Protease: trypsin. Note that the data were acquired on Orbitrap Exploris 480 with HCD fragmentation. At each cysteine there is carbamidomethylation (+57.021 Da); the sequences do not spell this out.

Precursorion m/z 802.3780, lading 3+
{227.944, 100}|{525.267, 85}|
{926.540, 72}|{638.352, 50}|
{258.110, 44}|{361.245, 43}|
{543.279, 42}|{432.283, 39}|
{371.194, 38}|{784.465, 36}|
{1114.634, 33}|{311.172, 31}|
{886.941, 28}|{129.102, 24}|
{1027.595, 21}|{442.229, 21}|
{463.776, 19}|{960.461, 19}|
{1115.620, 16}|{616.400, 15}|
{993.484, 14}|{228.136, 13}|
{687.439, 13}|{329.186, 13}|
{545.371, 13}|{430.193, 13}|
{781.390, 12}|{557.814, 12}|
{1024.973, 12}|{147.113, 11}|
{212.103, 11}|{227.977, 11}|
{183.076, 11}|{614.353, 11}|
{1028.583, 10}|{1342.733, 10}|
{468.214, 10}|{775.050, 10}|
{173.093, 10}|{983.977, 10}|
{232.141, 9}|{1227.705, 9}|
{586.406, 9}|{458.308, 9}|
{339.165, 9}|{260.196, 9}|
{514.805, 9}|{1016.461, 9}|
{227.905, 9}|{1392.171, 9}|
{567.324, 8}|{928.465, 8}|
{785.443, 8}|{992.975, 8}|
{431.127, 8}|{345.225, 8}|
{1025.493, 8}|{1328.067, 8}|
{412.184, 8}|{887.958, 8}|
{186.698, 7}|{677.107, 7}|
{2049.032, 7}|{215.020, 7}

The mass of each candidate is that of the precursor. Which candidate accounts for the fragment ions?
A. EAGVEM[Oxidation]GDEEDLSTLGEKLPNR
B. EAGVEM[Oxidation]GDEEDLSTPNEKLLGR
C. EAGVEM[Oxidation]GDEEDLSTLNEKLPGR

Candidate B.

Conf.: confident, 99%
Peak identities: {"y8+": 926.540, "b3+": 258.110, "y10+": 1114.634, "y16++": 886.941, "y9+": 1027.595, "y8++": 463.776, "y17++": 960.461, "y18-CH4SO++ isotope": 993.484, "int AGV": 228.136, "y10++": 557.814, "y18++": 1024.973, "b2-H2O+": 183.076, "y11++": 614.353, "y12+": 1342.733, "b5-H2O+": 468.214, "a2+": 173.093, "y2+": 232.141, "y11+": 1227.705, "y5+": 586.406, "y4+": 458.308, "b4-H2O+": 339.165, "y18-NH3++": 1016.461, "y18-CH4SO++": 992.975, "y3+": 345.225}